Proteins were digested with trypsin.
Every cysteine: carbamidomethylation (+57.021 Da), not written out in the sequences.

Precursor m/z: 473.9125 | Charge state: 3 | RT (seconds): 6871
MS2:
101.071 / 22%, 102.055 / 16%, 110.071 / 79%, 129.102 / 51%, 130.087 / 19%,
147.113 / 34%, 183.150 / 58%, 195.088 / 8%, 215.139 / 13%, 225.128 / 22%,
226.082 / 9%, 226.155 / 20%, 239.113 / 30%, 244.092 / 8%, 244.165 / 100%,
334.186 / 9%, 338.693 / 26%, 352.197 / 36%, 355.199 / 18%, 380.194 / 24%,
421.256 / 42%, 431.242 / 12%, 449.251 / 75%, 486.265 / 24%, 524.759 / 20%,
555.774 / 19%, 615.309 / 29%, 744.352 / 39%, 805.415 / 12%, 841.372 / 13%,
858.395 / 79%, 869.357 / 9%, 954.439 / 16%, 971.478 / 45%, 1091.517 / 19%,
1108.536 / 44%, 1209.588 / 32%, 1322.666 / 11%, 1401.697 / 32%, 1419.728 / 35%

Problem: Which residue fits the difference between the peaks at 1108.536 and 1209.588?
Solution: Difference 101.052, in line with threonine (T) (residue mass 101.048).

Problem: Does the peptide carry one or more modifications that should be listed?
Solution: No modifications to list.

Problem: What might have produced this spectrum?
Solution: PLTHLNEENQPK
Posterior probability: 99%

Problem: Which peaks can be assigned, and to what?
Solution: {"101.071": "immonium Q", "102.055": "immonium E", "110.071": "immonium H", "129.102": "y1-H2O", "130.087": "y1-NH3", "147.113": "y1", "183.150": "a2", "215.139": "int LT", "225.128": "b4++", "226.082": "int NE-H2O", "226.155": "y2-H2O", "239.113": "int TH", "244.092": "int NE", "244.165": "y2", "334.186": "int LTH-H2O", "338.693": "b6++", "352.197": "int LTH", "355.199": "y3-NH3", "421.256": "a4", "431.242": "b4-H2O", "449.251": "b4", "486.265": "y4", "524.759": "b9++", "615.309": "y5", "744.352": "y6", "805.415": "b7", "841.372": "y7-NH3", "858.395": "y7", "971.478": "y8", "1091.517": "y9-NH3", "1108.536": "y9", "1209.588": "y10", "1322.666": "y11", "1419.728": "p"}

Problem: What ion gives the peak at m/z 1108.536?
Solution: The signal at m/z 1108.536 is annotated y9: the last 9 residues (HLNEENQPK), charge 1+.

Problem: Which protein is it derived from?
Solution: Cyclic pyranopterin monophosphate synthase (moaC, Q48260, Helicobacter pylori), residues 2 to 13.